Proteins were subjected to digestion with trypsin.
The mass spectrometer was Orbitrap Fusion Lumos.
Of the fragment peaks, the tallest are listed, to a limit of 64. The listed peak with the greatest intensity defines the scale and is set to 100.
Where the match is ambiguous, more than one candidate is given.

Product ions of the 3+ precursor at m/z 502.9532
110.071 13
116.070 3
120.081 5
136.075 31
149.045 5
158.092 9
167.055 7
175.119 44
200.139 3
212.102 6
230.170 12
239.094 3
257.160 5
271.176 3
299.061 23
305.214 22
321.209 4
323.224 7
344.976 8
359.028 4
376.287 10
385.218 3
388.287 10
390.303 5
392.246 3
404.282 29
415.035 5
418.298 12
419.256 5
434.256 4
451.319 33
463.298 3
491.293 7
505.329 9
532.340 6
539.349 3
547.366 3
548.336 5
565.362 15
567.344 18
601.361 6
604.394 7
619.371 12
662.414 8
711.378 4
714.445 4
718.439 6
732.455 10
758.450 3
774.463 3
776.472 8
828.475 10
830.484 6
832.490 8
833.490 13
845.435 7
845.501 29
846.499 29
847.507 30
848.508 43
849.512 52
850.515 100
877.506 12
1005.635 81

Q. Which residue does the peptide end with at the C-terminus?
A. Lysine, i.e. K.

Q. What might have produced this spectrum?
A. [+304.2071]-VYYDPNK[+304.2071] [95%]

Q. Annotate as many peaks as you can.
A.
451.319,y1
136.075,imm Y
404.282,b1
305.214,tag ion
567.344,b2
565.362,y2
376.287,a1
662.414,y3
845.435,b4
548.336,y2-NH3
539.349,a2